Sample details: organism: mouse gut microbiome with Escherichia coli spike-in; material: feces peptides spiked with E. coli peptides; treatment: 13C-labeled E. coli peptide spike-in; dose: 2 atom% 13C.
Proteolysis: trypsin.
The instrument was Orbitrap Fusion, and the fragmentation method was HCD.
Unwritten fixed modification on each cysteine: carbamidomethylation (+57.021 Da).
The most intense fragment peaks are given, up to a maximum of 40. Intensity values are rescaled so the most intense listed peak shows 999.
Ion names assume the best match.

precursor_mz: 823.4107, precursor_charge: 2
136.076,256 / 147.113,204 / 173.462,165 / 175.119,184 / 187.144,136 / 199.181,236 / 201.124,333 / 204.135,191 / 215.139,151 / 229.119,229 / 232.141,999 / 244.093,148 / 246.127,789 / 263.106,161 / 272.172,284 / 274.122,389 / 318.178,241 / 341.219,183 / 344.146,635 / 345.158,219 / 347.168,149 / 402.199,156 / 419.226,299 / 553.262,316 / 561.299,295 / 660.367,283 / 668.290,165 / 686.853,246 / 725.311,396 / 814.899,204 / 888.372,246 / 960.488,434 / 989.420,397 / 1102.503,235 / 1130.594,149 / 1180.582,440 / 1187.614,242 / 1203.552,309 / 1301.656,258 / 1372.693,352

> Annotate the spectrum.
y1 +R = 175.119, y2 +G = 232.141, y3 +D = 347.168, y5 +TL = 561.299, y6 +V = 660.367, y8 +HY = 960.488, y10 +GL = 1130.594, y11 +G = 1187.614, y12 +N = 1301.656, y13 +A = 1372.693, y13²⁺ = 686.853, b2 +CL = 274.122, b3 +A = 345.158, a2 = 246.127, precursor-NH3²⁺ = 814.899, internal TL-CO = 187.144, internal VT = 201.124, internal TL = 215.139, internal LD = 229.119, Imm-Y = 136.076

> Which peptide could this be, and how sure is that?
1. CLANGGLHYVTLDGR	99%

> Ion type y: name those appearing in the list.
y1, y2, y3, y5, y6, y8, y10, y11, y12 and y13.

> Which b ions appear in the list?
b2 and b3.

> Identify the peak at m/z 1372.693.
The annotation at m/z 1372.693 is y13, which stands for the last 13 residues (ANGGLHYVTLDGR), charge 1+.

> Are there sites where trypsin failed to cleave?
Zero missed sites.